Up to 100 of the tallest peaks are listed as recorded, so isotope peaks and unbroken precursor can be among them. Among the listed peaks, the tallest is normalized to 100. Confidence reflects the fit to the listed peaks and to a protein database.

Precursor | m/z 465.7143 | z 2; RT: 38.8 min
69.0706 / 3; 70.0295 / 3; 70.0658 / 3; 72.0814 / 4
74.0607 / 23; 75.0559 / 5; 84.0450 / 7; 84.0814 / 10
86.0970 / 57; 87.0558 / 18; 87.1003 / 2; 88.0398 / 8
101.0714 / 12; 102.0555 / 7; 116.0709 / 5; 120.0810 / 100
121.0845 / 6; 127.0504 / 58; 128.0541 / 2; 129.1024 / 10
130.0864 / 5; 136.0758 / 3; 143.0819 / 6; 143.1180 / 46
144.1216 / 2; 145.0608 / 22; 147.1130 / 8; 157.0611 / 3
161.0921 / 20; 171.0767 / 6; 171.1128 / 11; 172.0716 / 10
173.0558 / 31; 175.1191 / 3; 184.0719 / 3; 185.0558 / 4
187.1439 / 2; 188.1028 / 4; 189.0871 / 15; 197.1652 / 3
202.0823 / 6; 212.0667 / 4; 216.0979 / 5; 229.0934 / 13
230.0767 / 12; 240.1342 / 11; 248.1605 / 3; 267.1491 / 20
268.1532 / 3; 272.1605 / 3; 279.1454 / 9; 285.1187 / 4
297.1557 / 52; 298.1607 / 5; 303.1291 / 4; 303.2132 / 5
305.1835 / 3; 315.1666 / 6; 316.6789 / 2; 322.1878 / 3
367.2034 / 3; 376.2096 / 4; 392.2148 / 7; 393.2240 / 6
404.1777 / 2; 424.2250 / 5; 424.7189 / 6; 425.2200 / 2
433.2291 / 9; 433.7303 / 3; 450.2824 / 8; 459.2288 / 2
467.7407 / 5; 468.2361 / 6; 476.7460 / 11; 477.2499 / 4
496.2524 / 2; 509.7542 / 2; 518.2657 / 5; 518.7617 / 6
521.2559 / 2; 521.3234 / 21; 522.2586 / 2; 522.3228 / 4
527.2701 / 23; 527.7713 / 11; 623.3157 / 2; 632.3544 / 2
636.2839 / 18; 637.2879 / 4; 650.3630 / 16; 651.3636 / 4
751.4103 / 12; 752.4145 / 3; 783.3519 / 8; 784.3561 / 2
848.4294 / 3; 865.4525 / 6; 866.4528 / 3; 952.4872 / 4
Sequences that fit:
  FFDESGTK, probability 99%
Modified residues: none | Share of listed intensity explained: 26% | Bond coverage: 7 of 7 | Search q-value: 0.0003 | Protein: Putative fibronectin, type III domain protein (PBR_0604, D8DZJ8) | Location: 479-486
Ions assigned: 74.0607 imm T, 84.0450 imm E-H2O, 84.0814 imm K-NH3, 88.0398 imm D, 102.0555 imm E, 120.0810 imm F, 121.0845 imm F iso1, 129.1024 y1-H2O, 130.0864 y1-NH3, 147.1130 y1, 248.1605 y2, 267.1491 a2, 268.1532 a2 iso1, 305.1835 y3, 392.2148 y4, 521.2559 y5, 636.2839 y6, 637.2879 y6 iso1, 783.3519 y7, 784.3561 y7 iso1
Likely also present: GDGITSNTEAFRK, 3+, precursor 465.90. Ions: 173.0558 b2, 230.0767 b3, 303.2132 y2, 450.2824 y3, 521.3234 y4, 650.3630 y5, 751.4103 y6, 865.4525 y7, 952.4872 y8

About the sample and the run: The sample originates from Segatella baroniae B14. Digestion: trypsin. Instrument: Q Exactive HF; fragmentation: HCD.